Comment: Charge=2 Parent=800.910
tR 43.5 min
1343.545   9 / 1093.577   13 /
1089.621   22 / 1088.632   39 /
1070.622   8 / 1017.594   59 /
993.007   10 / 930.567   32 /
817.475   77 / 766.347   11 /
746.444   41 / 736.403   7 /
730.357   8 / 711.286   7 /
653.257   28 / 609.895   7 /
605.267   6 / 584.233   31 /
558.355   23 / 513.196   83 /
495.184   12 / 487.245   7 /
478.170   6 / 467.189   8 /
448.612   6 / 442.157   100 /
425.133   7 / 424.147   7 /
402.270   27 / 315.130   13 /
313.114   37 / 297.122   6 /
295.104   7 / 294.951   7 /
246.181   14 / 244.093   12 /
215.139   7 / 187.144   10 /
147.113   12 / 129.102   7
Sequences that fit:
- [Gln->pyro-Glu]-QSNEAASLASTGVGVVK (confidence 99%)
Chemical formula: C67H113N19O26; Theoretical neutral mass: 1599.8104 Da; Bond coverage: 11 of 16; Protein's organism: Homo sapiens; Neutral mass: 1599.805 Da; Order not fixed by the main ion series: Q1-N3, S10-T11, G12-V13, G14-V15
Labelled peaks: y1 147.113; y2 246.181; y4 402.270; y6 558.355; y8 746.444; y9 817.475; y10 930.567; y11 1017.594; y12 1088.632; b3 313.114; b4 442.157; b5 513.196; b6 584.233; y1-H2O 129.102; y12-H2O 1070.622; y16-H2O++ 736.403; b3-H2O 295.104; b4-H2O 424.147; b4-NH3 425.133; b5-H2O 495.184; b7-H2O 653.257; b8-H2O 766.347; int(NE) 244.093; int(NEA-H2O) 297.122; int(NEA) 315.130

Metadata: The sample was taken from Homo sapiens. Fragmentation by HCD.